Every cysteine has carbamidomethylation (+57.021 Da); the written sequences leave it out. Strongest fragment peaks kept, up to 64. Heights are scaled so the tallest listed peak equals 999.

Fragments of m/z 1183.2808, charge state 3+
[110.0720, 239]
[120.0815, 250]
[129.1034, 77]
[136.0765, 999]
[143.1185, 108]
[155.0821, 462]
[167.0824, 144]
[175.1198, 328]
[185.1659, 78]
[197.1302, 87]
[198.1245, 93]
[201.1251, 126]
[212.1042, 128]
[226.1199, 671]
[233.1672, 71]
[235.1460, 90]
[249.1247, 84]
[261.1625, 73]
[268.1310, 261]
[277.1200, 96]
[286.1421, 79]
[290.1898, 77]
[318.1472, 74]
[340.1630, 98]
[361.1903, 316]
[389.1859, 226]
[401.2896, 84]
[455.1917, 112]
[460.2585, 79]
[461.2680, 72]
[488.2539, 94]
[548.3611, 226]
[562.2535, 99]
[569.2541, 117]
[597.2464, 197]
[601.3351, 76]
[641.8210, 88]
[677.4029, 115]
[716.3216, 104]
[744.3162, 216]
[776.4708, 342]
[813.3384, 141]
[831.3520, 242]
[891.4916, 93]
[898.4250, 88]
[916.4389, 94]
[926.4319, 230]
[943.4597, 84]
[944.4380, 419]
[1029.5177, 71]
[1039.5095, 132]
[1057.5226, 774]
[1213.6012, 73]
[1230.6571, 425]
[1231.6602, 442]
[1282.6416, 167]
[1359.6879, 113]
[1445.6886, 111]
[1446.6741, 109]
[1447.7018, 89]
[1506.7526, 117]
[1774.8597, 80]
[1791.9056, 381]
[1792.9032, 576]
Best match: EVCAHFSLLPGAYVIVPSTFEPNQDVEFILR
Reliability: 99%
Other contenders: none
Elemental formula: C164H247N39O47S
Theoretical neutral mass: 3546.7857 Da
Explained intensity: 86%
Backbone bonds with an ion: 17 of 30
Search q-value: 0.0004
Neutral mass: 3546.821 Da
Residues whose order the peaks leave open: E1-H5, P10-A12, V14-V16, P17-T19, P22-Q24
Peak labels: 175.1198 -> y1+ +R | 401.2896 -> y3+ +IL | 548.3611 -> y4+ +F | 677.4029 -> y5+ +E | 776.4708 -> y6+ +V | 891.4916 -> y7+ +D | 1230.6571 -> y10+ +PNQ | 1359.6879 -> y11+ +E | 1506.7526 -> y12+ +F | 1791.9056 -> y15+ +PST | 597.2464 -> b5+ | 744.3162 -> b6+ +F | 831.3520 -> b7+ +S | 944.4380 -> b8+ +L | 1057.5226 -> b9+ +L | 1282.6416 -> b12+ +PGA | 641.8210 -> b12++ | 1445.6886 -> b13+ +Y | 1774.8597 -> y15-NH3+ | 813.3384 -> b7-H2O+ | 926.4319 -> b8-H2O+ | 1039.5095 -> b9-H2O+ | 201.1251 -> a2+ | 569.2541 -> a5+ | 716.3216 -> a6+ | 916.4389 -> a8+ | 155.0821 -> int PG | 197.1302 -> int VP | 212.1042 -> int PN | 226.1199 -> int PGA | 233.1672 -> int FI-CO | 249.1247 -> int TF | 261.1625 -> int FI | 268.1310 -> int PST-H2O | 277.1200 -> int FE | 286.1421 -> int PST | 340.1630 -> int PNQ | 389.1859 -> int PGAY | 455.1917 -> int PNQD | 488.2539 -> int PGAYV | 562.2535 -> int PSTFE | 601.3351 -> int PGAYVI | 110.0720 -> immonium H | 120.0815 -> immonium F | 136.0765 -> immonium Y | 1231.6602 -> y10+ iso1 | 1792.9032 -> y15+ iso1

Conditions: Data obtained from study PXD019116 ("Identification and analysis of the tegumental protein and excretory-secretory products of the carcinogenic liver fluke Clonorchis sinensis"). The study's record names Rattus norvegicus and Clonorchis sinensis. The sample: time: adult stage. Proteolysis was carried out with trypsin. Instrument of acquisition: LTQ Orbitrap Elite.